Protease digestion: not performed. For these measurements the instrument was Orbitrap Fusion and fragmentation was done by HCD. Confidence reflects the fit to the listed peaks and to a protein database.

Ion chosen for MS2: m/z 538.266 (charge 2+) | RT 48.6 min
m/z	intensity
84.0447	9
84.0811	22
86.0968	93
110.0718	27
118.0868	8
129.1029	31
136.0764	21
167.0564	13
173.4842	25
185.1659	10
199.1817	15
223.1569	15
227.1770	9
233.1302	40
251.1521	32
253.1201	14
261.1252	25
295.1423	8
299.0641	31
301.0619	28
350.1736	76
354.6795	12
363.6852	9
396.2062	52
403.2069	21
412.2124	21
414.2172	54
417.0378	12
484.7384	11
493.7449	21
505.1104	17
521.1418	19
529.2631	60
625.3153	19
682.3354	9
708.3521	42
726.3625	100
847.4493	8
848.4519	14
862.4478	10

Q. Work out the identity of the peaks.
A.
- 253.1201: y2 +YA
- 350.1736: y3 +P
- 251.1521: b2 +HL
- 414.2172: b3 +Y
- 625.3153: b5 +PN
- 726.3625: b6 +T
- 363.6852: b6(2+)
- 412.2124: b7(2+) +P
- 493.7449: b8(2+) +Y
- 396.2062: b3-H2O
- 708.3521: b6-H2O
- 354.6795: b6-H2O(2+)
- 403.2069: b7-H2O(2+)
- 484.7384: b8-H2O(2+)
- 223.1569: a2
- 529.2631: precursor-H2O(2+)
- 233.1302: internal-YP-CO
- 261.1252: internal-YP
- 86.0968: immonium L/I
- 110.0718: immonium H
- 136.0764: immonium Y

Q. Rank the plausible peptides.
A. HLYPNTPYA
Certainty: very strong, 99%